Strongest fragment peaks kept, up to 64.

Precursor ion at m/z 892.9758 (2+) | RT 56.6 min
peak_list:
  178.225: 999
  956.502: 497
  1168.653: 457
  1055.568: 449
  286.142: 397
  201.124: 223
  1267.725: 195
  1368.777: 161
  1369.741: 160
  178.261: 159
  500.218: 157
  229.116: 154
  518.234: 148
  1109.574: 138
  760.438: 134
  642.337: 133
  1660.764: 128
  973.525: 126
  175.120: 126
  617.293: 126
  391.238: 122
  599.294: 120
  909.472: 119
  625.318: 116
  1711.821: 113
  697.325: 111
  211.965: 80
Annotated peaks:
  201.124 a2
  229.116 b2
  286.142 b3
  391.238 y3
  500.218 b5-18
  518.234 b5
  599.294 b6-18
  617.293 b6
  625.318 y5-17
  642.337 y5
  956.502 y8
  1055.568 y9
  1168.653 y10
  1267.725 y11
  1368.777 y12
Sequences that fit:
#1 DLGMTVLVSQVNHMIK (firm, 99%)
Molecular formula: C77H133N21O23S2
Theoretical neutral mass: 1783.9325 Da
Share of listed intensity explained: 59%
Cleavages seen: 9 of 15
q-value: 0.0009
Observed mass: 1783.937 Da

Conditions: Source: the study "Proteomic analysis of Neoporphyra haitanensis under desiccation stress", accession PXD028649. Organism: Pyropia haitanensis. Freeze-dried thalli lysed in SDT buffer, acetone-precipitated, trypsin-digested, desalted; peptides fractionated and analysed by nano-LC (Easy-nLC 1200, PepMap C18) MS/MS on an Orbitrap Fusion Lumos; label-free quantification. Conditions of this sample: material: thalli; treatment: hydrated (control). Protein digestion was performed with trypsin. Tandem mass spectra were obtained on Orbitrap Fusion Lumos by means of HCD fragmentation.